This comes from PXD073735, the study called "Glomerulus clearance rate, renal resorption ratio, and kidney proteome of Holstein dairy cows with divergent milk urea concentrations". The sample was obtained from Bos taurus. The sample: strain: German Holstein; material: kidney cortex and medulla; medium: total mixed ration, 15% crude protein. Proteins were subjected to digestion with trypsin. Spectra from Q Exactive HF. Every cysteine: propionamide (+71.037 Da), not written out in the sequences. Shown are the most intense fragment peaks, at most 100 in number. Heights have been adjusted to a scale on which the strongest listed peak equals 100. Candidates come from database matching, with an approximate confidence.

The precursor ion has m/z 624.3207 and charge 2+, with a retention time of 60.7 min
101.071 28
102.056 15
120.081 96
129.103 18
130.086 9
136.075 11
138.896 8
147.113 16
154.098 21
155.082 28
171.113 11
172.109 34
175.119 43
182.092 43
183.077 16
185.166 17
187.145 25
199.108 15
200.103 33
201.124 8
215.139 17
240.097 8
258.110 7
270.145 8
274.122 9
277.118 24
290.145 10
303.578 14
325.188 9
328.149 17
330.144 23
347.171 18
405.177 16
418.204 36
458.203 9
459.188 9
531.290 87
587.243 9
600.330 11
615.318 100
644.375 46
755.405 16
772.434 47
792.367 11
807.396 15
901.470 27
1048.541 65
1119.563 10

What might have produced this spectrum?
QAFEQILQDR - secure

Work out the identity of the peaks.
175.119 -> y1; 290.145 -> y2; 418.204 -> y3; 531.290 -> y4; 644.375 -> y5; 772.434 -> y6; 901.470 -> y7; 1048.541 -> y8; 1119.563 -> y9; 200.103 -> b2; 347.171 -> b3; 755.405 -> y6-NH3; 182.092 -> b2-H2O; 183.077 -> b2-NH3; 330.144 -> b3-NH3; 458.203 -> b4-H2O; 459.188 -> b4-NH3; 587.243 -> b5-NH3; 101.071 -> a1; 172.109 -> a2; 615.318 -> parent-H2O++; 240.097 -> int EQ-H2O; 258.110 -> int EQ; 277.118 -> int FE; 405.177 -> int FEQ; 102.056 -> imm E; 120.081 -> imm F

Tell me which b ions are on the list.
b2 and b3.

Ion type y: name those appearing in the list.
y1, y2, y3, y4, y5, y6, y7, y8 and y9.

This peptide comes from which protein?
Integrin alpha-2 (ITGA2, P53710), residues 411 to 420.